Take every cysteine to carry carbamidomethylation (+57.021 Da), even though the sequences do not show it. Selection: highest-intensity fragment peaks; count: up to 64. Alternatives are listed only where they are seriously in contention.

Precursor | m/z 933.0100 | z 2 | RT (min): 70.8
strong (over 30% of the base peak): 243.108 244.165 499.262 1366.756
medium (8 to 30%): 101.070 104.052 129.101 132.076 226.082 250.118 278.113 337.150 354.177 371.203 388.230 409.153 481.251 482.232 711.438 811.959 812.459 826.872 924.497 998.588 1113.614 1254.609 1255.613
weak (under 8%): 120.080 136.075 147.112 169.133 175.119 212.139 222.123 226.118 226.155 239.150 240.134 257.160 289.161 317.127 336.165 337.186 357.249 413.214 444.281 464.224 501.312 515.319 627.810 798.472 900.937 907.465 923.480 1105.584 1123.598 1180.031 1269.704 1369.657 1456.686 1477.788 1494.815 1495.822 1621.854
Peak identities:
imm Q	101.070
y1-H2O	129.101
y1	147.112
b2-NH3	226.082
int. QP	226.118
y2-H2O	226.155
b2	243.108
y2	244.165
int. QK	257.160
b3-NH3	354.177
y3	357.249
b3	371.203
y4	444.281
b4-H2O	481.251
b4-NH3	482.232
b4	499.262
y5	515.319
y7	711.438
y8	798.472
y16++	811.959
y16++ isotope	812.459
precursor-NH3++	924.497
y10	998.588
y11	1113.614
y13	1269.704
y14	1366.756
y15-NH3	1477.788
y15	1494.815
y15 isotope	1495.822
b16	1621.854
Likeliest peptide: NQKQPGVDSLSPVASLPK, 0.99
Chemical formula: C81H137N23O27
Calculated monoisotopic mass: 1864.0054 Da
From protein: Zinc finger MYM-type protein 2 (ZMYM2, Q9UBW7)
Position in protein: 295-312
Order taken from the database: N1-Q2, G6-V7, S9-L10, P12-V13

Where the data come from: Origin (species): Homo sapiens. Sample details: method: strong cation exchange fractionation; extract: strong cation exchange peptide fraction; fraction: SCX fraction 4. The enzyme used for digestion was trypsin. Which fragmentation method? HCD.